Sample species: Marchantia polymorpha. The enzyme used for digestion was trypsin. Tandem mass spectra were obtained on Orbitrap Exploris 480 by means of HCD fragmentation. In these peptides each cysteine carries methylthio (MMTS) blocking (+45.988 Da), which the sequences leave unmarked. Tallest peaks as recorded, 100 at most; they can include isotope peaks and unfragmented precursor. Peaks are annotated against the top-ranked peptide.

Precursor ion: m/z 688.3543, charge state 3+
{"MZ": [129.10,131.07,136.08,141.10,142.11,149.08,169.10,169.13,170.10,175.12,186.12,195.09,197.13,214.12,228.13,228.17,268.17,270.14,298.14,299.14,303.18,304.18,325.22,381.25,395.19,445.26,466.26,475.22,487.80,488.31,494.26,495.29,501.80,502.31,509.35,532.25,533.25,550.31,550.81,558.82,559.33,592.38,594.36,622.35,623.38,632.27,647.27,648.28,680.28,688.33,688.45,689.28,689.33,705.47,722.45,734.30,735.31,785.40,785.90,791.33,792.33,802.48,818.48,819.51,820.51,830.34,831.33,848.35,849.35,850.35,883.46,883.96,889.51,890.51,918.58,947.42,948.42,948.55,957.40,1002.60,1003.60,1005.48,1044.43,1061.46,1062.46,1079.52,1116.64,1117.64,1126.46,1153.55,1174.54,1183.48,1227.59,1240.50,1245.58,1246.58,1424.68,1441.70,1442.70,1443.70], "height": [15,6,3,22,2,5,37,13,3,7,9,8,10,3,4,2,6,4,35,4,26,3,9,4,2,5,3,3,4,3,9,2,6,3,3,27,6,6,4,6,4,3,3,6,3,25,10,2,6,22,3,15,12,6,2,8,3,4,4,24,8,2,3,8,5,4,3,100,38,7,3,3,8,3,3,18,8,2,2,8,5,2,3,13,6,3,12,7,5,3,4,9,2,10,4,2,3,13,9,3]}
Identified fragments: 175.12 is y1+ +R | 303.18 is y3+ +GA | 475.22 is y5+ +GD | 532.25 is y6+ +G | 647.27 is y7+ +D | 734.30 is y8+ +S | 791.33 is y9+ +G | 848.35 is y10+ +G | 947.42 is y11+ +V | 1061.46 is y12+ +N | 1174.54 is y13+ +L | 1245.58 is y14+ +A | 1441.70 is y16+ +PV | 785.40 is y17++ +K | 883.46 is y19++ +PV | 169.10 is b2+ +PA | 298.14 is b3+ +E | 395.19 is b4+ +P | 494.26 is b5+ +V | 622.35 is b6+ +K | 818.48 is b8+ +PV | 889.51 is b9+ +A | 445.26 is b9++ | 1002.60 is b10+ +L | 501.80 is b10++ | 1116.64 is b11+ +N | 558.82 is b11++ | 830.34 is y10-H2O+ | 831.33 is y10-NH3+ | 1044.43 is y12-NH3+ | 1424.68 is y16-NH3+ | 550.31 is b11-NH3++ | 141.10 is a2+ | 270.14 is a3+ | 466.26 is a5+ | 594.36 is a6+ | 169.13 is int PV-CO | 186.12 is int NV-CO | 197.13 is int PV | 214.12 is int NV | 228.13 is int LN | 228.17 is int VK | 268.17 is int PVA | 325.22 is int PVK | 381.25 is int PVAL | 495.29 is int PVALN | 592.38 is int PVKPVA | 142.11 is a2+ iso1 | 170.10 is b2+ iso1 | 299.14 is b3+ iso1 | 304.18 is y3+ iso1 | 502.31 is b10++ iso1 | 533.25 is y6+ iso1 | 550.81 is b11-NH3++ iso1 | 559.33 is b11++ iso1 | 648.28 is y7+ iso1 | 735.31 is y8+ iso1 | 785.90 is y17++ iso1 | 792.33 is y9+ iso1 | 849.35 is y10+ iso1 | 850.35 is y10+ iso2 | 883.96 is y19++ iso1 | 948.42 is y11+ iso1 | 1003.60 is b10+ iso1 | 1062.46 is y12+ iso1 | 1117.64 is b11+ iso1 | 1246.58 is y14+ iso1 | 1442.70 is y16+ iso1 | 1443.70 is y16+ iso2
Possible peptides:
1. PAEPVKPVALNVGGSDGGDGAR (99%)
Calculated monoisotopic mass: 2062.0443 Da
Error: -1.6 ppm
Matched intensity: 76%
Bonds covered: 17 of 21
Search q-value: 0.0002
Protein's organism: Marchantia polymorpha
Order not shown by the fragments: P1-A2, P7-V8, G18-D19, G20-A21